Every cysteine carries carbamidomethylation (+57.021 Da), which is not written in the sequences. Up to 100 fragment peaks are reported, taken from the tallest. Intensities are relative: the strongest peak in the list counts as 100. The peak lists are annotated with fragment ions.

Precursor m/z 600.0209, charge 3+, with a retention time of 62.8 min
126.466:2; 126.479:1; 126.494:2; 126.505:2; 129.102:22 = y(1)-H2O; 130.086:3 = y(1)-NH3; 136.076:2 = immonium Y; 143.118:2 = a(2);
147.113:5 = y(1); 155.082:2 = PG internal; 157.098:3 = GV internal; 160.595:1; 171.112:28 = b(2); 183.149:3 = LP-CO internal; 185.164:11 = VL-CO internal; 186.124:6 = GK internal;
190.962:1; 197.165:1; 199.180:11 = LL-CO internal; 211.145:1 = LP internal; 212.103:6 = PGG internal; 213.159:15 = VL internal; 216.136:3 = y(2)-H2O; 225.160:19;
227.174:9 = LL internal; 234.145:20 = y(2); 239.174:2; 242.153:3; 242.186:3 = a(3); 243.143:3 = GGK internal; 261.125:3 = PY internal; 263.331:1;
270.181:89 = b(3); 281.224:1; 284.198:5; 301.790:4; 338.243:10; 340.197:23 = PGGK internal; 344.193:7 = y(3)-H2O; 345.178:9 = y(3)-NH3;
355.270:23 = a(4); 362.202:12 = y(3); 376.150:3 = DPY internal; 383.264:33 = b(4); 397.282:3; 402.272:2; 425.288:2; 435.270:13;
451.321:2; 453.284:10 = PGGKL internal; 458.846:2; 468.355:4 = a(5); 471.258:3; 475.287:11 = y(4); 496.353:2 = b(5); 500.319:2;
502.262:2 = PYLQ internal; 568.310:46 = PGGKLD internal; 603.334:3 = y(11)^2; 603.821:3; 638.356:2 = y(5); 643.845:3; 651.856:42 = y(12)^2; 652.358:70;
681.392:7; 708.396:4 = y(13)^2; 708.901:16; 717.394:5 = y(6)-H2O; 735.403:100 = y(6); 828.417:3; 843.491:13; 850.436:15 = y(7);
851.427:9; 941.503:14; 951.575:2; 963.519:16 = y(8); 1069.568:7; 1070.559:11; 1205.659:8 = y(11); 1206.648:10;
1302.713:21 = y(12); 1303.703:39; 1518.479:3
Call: IGVLLPGGKLDPYLQSK
Probability: 0.99
Modifications: none
Error: +0.5 ppm
Intensity explained: 69%
From protein: CRAL-TRIO domain-containing protein (SMACR_05913, A0A8S8ZZF9)
Protein's organism: Sordaria macrospora
Residues whose order the peaks leave open: I1-G2, G7-K9

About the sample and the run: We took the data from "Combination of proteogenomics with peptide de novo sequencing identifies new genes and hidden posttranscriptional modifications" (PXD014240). This one is from Sordaria macrospora. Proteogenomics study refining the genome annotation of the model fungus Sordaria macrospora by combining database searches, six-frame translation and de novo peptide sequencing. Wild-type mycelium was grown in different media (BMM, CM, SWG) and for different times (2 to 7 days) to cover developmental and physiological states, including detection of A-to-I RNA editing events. Recorded for this sample: strain: R19027 (wild type); genotype: wild type; genome: PRJNA391581; material: mycelium; time: 7 days; medium: BMM liquid medium; method: trypsin digestion, pH 8. Enzyme: trypsin.